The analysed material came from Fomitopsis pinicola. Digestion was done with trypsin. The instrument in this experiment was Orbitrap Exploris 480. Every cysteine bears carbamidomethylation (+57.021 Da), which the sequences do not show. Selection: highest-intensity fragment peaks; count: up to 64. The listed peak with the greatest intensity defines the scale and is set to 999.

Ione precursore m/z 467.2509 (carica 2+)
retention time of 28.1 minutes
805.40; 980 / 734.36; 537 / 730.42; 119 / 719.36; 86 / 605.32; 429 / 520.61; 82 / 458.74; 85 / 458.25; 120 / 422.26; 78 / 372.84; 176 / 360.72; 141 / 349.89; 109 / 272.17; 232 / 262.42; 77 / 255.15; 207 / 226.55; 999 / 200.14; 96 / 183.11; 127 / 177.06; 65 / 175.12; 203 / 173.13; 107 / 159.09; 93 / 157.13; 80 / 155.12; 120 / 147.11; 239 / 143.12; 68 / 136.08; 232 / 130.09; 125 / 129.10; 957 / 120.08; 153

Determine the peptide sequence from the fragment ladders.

The precursor is at m/z 467.2509, its charge is 2+, and its neutral mass is 932.487 Da.

The y ions, taken from the C-terminus, build up from water plus a proton (19.018):
y1 175.12: +156.10 = R
y2 272.17: +97.05 = P
y3 458.25: +186.08 = W
y4 605.32: +147.07 = F
y5 734.36: +129.04 = E
y6 805.40: +71.04 = A
Last y ion to MH+: 128.09 = K

The assignment is KAEFWPR, and calculation gives its mass as 932.487 Da.

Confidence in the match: 0.99
Fragment assignments: imm F = 120.08 | imm W = 159.09 | y1 = 175.12 | b2-17 = 183.11 | b2 = 200.14 | y2-17 = 255.15 | y2 = 272.17 | y3 = 458.25 | prec-17^2+ = 458.74 | y4 = 605.32 | y5 = 734.36 | y6 = 805.40